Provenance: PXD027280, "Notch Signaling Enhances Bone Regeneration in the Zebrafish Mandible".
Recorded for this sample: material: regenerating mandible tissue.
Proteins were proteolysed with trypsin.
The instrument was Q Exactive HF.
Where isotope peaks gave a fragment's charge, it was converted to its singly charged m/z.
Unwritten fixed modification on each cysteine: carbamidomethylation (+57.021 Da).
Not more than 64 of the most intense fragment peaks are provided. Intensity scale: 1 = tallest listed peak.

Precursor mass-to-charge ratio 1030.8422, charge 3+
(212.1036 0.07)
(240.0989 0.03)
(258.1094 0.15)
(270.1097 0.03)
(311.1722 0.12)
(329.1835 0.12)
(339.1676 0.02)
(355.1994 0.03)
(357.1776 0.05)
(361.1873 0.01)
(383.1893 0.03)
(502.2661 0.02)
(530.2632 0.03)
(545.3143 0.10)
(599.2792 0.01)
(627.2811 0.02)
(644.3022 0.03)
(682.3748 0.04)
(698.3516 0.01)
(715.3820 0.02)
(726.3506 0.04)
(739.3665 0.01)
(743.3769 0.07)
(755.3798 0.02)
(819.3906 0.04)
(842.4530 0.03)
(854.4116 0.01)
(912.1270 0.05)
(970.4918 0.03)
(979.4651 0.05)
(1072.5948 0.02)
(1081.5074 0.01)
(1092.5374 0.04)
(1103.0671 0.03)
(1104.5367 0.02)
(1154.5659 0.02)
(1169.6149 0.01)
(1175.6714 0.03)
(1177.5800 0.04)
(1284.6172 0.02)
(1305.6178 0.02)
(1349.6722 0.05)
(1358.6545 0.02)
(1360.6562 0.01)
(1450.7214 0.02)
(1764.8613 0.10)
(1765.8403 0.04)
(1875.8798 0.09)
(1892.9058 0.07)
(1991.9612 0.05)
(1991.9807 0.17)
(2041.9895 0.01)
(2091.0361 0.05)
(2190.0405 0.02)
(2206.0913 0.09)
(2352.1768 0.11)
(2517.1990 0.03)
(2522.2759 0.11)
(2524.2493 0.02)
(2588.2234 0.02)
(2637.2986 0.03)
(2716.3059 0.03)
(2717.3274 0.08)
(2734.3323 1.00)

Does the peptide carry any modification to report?
No, nothing to report.

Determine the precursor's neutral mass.
Computed: 3089.505 Da. Method: (m/z − 1.00728) × 3.

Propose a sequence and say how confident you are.
EAGVPDGLFNVVQGGAETGSLLCHHPMVAK - 99%

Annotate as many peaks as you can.
240.0989 = b3-H2O, 258.1094 = b3, 270.1097 = int(PDG), 329.1835 = a4, 339.1676 = b4-H2O, 357.1776 = b4, 361.1873 = int(FNV), 530.2632 = int(PDGLF), 545.3143 = y5, 644.3022 = int(PDGLFN), 682.3748 = y6, 739.3665 = b8, 854.4116 = y16 2+, 979.4651 = y8, 1092.5374 = y9, 1103.0671 = y21 2+, 1349.6722 = y12, 1358.6545 = y26-H2O 2+, 1450.7214 = y13, 1764.8613 = y17, 1875.8798 = y18-NH3, 1892.9058 = y18, 1991.9807 = y19, 2091.0361 = y20, 2352.1768 = y22, 2522.2759 = y24, 2637.2986 = y25, 2716.3059 = y26-H2O, 2717.3274 = y26-NH3, 2734.3323 = y26

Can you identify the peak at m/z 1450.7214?
The signal at m/z 1450.7214 is annotated y13: the last 13 residues (TGSLLCHHPMVAK), charge 1+.